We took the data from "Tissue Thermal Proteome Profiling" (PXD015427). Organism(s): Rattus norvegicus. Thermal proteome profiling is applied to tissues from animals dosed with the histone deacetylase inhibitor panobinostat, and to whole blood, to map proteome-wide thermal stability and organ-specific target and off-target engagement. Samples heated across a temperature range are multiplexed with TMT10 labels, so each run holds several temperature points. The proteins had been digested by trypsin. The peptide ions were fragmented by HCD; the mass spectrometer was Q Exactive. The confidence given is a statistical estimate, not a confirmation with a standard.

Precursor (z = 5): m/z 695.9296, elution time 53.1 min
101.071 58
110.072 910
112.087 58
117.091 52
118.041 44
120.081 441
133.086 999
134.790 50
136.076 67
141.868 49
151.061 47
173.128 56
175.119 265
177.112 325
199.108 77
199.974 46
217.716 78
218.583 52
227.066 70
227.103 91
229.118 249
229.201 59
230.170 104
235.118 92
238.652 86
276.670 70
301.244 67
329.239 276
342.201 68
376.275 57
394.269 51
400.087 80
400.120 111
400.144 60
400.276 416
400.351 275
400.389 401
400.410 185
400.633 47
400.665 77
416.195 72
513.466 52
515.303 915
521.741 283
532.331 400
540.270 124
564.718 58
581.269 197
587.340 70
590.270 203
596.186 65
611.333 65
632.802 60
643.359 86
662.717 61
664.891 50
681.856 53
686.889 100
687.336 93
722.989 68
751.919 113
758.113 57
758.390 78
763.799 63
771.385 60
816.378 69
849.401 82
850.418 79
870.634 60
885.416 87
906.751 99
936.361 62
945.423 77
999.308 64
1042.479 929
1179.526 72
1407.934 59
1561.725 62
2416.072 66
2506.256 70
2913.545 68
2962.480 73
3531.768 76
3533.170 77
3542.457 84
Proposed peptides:
1. [TMT6plex]-VADQDGDSM[Oxidation]ATREELTAFLHPEEFPHMR via the M+1 peak - 0.70
2. [TMT6plex]-VADQDGDSM[Oxidation]ATR[Deamidated]EELTAFLHPEEFPHMR - 0.10
The extra dalton could be deamidation or an isotope peak.
Peak labels (first sequence):
immonium Q 101.071
immonium H 110.072
immonium R-NH3 112.087
immonium F 120.081
y1 175.119
internal PE-CO 199.108
internal PE 227.103
tag ion 230.170
internal HP 235.118
a1 301.244
b1 329.239
b2 400.276
b3 515.303
y8(2+) 521.741
y4 540.270
y9-H2O(2+) 581.269
y9(2+) 590.270
b4 643.359
y5 687.336
b5 758.390
y6 816.378
y7 945.423
y8 1042.479
y9 1179.526